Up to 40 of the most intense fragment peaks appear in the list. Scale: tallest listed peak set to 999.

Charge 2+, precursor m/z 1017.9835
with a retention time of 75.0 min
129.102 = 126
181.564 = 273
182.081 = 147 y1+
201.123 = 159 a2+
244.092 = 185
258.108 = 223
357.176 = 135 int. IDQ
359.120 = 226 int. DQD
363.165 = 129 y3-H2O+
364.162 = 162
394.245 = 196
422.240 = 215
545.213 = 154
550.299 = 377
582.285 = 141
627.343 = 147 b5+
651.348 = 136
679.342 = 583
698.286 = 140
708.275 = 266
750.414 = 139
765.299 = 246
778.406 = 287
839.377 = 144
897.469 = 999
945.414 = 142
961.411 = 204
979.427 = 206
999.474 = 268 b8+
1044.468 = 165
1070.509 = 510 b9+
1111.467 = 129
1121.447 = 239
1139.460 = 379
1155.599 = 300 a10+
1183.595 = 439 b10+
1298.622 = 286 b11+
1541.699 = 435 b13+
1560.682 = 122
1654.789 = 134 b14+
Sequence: LDRLEENEAIDQDLQAY, 99%
Modified residues: none; Chemical formula: C86H135N23O34; Calculated monoisotopic mass: 2033.9542 Da; Share of listed intensity explained: 34%; Bond coverage: 8 of 16; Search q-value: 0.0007; From protein: Protein TANC2 (TANC2, Q9HCD6); Taxon: Homo sapiens

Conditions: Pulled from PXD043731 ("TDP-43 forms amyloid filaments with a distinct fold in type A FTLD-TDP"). Material from Homo sapiens was analysed. Enzyme: chymotrypsin. Run on Orbitrap Eclipse, fragmented with HCD.